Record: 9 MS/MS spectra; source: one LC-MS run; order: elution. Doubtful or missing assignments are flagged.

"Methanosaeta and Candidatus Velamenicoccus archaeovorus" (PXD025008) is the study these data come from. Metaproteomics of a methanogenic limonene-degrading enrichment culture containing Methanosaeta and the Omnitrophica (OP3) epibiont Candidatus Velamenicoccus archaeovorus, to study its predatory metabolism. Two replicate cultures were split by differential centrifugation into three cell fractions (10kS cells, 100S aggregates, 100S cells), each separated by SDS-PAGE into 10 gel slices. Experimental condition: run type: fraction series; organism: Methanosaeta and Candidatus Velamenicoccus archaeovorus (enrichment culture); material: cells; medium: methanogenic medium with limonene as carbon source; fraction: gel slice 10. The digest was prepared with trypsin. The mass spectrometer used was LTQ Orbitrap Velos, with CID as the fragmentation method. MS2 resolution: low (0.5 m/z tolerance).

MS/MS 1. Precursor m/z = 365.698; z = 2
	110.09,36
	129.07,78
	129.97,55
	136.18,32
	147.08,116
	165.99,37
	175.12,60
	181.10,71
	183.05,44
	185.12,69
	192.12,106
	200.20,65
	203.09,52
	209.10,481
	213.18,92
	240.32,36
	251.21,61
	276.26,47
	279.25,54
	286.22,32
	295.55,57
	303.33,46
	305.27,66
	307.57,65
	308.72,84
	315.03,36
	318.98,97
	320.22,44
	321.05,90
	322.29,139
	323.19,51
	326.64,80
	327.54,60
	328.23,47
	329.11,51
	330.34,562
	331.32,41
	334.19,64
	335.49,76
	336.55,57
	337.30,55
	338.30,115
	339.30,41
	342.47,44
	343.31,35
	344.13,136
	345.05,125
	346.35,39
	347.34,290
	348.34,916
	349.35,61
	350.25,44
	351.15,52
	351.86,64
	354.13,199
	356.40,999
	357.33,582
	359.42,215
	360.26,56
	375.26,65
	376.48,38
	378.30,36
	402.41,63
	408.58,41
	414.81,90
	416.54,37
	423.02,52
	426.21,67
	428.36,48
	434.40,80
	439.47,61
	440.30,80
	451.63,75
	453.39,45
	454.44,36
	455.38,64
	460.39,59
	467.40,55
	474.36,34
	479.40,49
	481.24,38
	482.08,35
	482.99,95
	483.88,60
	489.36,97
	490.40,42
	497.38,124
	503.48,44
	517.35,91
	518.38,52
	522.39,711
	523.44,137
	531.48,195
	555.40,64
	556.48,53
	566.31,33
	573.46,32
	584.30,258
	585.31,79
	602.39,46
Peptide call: unidentified

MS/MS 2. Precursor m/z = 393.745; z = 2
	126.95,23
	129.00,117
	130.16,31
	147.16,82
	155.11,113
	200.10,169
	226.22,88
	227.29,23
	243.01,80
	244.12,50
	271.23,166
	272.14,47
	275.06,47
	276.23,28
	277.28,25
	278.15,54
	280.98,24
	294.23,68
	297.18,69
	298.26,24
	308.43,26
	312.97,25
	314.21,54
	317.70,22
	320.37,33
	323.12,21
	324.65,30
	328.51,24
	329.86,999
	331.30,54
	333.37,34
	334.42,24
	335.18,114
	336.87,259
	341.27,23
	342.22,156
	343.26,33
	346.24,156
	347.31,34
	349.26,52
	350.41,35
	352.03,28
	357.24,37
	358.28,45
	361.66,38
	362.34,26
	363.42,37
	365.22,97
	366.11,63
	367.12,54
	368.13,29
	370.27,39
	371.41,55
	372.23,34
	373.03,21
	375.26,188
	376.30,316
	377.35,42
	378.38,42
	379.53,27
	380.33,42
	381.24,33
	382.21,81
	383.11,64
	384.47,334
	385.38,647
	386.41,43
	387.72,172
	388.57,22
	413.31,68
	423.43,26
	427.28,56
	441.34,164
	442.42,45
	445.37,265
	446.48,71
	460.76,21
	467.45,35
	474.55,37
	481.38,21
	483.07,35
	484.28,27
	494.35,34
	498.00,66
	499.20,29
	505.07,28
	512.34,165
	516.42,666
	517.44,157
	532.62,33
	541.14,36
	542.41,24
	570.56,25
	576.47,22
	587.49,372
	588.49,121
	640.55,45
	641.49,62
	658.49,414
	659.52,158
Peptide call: KAAALQGK
Probability correct: 45%
Runners-up: NGVLQKK [25%]; KAAALGQK [5%]
Annotated peaks (top candidate):
ion	m/z
y1	147.16
y4	445.37
y5	516.42
y6	587.49
y7	658.49
y7^2	329.86
b2	200.10
b3	271.23
b4	342.22
p-18^2	384.47
y4 13C	446.48
y5 13C	517.44
y6 13C	588.49
y7 13C	659.52

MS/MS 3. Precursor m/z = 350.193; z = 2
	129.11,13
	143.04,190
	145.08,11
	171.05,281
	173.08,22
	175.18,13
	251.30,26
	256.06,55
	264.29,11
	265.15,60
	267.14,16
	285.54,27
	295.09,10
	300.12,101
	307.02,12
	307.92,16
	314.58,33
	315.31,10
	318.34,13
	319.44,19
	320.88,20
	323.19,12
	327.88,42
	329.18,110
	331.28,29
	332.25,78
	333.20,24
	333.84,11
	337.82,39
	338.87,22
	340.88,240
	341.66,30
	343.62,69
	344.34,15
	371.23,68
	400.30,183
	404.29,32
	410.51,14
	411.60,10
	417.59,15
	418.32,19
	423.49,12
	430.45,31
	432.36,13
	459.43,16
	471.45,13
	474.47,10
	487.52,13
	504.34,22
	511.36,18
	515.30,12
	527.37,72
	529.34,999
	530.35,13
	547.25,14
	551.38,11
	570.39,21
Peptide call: AVEAPGR
Probability correct: 85%
Bond coverage: 3 of 6
Annotated peaks:
ion	m/z
y3	329.18
y4	400.30
y5	529.34
y5^2	265.15
b2	171.05
b3	300.12
b4	371.23
a2	143.04
y5 13C	530.35

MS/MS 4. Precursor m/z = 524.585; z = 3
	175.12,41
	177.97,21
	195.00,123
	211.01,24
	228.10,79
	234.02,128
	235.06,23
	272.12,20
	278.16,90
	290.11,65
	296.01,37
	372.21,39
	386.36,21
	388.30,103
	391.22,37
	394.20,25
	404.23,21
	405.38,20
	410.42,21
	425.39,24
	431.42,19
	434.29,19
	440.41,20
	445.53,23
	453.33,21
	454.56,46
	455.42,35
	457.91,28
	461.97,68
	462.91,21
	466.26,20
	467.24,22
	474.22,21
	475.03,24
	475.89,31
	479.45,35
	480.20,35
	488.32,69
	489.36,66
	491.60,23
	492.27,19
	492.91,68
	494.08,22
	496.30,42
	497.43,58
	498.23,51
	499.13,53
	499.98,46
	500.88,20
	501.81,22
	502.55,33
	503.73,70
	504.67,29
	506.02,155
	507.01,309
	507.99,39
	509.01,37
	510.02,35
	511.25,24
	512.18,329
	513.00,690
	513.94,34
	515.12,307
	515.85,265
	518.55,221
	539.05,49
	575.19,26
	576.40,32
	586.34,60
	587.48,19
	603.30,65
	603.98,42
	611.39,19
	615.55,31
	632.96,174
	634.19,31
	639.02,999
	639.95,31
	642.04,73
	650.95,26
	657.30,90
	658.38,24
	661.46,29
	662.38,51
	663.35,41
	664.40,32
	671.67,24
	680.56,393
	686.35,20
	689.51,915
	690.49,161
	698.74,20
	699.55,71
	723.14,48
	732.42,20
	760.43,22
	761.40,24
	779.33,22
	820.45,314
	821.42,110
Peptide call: GHTAETAESLREDR
Probability correct: 95%
Bond coverage: 8 of 13
Annotated peaks:
ion	m/z
y1	175.12
y2	290.11
y4	575.19
y6^2	388.30
y11^2	639.02
y12^2	689.51
y13^3	506.02
b2	195.00
b5	496.30
y12-18^2	680.56
b3-18	278.16
b12-18^2	632.96
p-18^3	518.55

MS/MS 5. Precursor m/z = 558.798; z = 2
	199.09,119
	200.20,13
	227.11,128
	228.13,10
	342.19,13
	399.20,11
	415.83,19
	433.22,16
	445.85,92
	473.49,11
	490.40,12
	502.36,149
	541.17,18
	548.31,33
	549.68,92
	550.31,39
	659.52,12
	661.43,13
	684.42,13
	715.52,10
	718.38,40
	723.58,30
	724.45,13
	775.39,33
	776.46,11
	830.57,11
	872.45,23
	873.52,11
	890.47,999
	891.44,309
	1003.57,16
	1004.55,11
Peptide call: IINGGLDTEGK
Probability correct: 85%
Bond coverage: 2 of 10
Annotated peaks:
ion	m/z
y9	890.47
y9^2	445.85
y10^2	502.36
b2	227.11
y9-18	872.45
a2	199.09
p-18^2	549.68
y9 13C	891.44

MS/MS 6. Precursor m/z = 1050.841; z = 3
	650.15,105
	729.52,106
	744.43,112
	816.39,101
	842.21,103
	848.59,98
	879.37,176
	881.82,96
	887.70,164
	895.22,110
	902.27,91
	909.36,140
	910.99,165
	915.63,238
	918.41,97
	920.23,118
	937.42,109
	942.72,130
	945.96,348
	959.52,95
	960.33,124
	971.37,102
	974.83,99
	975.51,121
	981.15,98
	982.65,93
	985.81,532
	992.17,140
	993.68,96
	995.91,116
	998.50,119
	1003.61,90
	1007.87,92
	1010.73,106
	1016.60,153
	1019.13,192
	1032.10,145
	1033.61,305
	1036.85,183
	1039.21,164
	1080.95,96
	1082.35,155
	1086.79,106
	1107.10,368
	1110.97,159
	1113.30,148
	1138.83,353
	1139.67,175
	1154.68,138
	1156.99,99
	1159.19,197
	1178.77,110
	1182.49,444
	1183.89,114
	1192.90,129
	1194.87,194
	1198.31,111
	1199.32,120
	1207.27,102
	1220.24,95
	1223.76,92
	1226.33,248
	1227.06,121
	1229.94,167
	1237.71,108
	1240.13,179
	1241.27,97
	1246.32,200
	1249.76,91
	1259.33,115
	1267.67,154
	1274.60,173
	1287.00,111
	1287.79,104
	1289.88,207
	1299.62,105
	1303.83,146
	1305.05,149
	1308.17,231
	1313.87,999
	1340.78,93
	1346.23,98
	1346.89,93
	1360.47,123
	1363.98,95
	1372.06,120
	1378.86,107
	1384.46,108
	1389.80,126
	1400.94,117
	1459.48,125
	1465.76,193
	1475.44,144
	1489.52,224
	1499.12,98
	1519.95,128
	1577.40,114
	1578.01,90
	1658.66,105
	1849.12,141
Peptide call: none found

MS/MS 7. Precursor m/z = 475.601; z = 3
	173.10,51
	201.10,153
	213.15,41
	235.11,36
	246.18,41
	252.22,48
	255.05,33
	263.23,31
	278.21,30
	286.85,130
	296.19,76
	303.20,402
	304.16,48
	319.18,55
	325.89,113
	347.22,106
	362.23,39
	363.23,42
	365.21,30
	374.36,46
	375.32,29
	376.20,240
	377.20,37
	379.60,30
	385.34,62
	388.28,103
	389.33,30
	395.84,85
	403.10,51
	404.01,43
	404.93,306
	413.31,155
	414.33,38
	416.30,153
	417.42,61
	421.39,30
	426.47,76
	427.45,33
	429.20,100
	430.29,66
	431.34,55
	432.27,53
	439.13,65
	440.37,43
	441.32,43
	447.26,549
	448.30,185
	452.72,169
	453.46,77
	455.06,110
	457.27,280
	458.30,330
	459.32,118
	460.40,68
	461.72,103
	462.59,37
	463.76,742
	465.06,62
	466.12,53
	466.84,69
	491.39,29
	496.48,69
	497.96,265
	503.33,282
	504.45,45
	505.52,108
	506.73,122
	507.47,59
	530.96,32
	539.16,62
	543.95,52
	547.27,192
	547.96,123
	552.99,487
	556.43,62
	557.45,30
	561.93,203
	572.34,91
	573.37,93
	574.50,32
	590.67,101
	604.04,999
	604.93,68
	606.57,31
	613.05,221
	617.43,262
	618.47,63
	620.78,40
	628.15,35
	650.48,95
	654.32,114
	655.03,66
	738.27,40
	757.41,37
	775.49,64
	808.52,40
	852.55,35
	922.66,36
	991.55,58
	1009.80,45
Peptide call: unidentified

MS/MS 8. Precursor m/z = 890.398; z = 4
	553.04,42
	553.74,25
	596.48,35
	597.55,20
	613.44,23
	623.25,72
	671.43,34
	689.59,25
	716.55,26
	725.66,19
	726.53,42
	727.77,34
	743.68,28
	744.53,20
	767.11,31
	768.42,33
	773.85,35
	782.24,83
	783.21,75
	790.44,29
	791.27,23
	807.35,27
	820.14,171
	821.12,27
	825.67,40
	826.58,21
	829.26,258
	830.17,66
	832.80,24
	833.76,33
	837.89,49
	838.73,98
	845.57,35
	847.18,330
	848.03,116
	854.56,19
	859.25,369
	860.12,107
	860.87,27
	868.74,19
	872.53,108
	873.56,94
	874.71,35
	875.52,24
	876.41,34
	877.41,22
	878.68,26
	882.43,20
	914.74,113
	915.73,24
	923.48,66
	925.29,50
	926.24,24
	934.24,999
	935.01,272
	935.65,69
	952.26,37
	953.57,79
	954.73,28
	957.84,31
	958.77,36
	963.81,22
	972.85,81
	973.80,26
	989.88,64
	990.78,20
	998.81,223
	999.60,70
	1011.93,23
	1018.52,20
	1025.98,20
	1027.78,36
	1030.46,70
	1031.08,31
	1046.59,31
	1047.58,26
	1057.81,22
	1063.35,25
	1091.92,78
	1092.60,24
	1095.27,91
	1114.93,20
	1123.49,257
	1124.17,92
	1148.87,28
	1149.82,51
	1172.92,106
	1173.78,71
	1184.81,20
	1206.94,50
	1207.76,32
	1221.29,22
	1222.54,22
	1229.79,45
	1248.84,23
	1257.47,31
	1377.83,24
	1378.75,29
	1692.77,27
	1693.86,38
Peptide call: unidentified

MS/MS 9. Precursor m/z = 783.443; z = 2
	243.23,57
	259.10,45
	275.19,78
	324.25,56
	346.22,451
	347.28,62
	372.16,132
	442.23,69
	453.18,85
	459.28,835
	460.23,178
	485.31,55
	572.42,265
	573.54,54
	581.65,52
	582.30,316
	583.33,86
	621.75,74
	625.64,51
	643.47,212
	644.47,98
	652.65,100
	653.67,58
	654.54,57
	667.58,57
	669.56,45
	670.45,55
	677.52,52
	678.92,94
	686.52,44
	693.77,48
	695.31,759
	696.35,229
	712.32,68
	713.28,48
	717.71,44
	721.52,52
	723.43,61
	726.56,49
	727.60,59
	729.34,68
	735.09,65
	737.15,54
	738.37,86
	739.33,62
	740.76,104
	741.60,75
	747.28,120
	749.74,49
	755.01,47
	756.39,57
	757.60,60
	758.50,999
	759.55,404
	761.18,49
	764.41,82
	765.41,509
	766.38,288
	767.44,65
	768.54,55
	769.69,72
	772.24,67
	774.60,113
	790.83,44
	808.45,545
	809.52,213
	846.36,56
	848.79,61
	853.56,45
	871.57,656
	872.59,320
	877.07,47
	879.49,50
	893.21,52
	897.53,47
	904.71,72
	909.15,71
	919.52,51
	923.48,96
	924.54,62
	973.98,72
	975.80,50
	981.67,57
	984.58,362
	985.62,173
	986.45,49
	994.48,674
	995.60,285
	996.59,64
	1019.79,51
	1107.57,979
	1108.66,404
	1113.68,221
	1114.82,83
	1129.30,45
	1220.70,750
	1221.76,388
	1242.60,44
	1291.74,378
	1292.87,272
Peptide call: none found